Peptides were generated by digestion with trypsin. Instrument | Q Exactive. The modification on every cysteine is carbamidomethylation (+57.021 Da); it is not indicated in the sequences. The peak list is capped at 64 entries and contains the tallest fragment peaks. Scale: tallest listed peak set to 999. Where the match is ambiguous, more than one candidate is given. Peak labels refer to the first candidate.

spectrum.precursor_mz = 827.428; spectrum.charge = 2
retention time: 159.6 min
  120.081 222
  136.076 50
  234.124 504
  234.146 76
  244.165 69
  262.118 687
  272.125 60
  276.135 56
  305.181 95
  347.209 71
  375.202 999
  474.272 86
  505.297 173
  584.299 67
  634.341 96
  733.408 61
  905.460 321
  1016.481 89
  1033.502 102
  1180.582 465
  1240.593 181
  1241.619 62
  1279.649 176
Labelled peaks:
234.146 → y2
305.181 → y3
505.297 → y5
634.341 → y6
733.408 → y7
905.460 → y9
1033.502 → y10
1180.582 → y11
1279.649 → y12
262.118 → b2
375.202 → b3
474.272 → b4
1016.481 → y10-NH3
234.124 → a2
347.209 → a3
272.125 → internal GDV
276.135 → internal FQ
120.081 → immonium F
Assignment: NFLVFQGDVESIASK
Match probability: 99%
Formula: C75H116N18O24
Cleavages seen: 10 of 14
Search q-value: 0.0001
Residues whose order the peaks leave open: N1-F2, G7-D8, S11-I12, S14-K15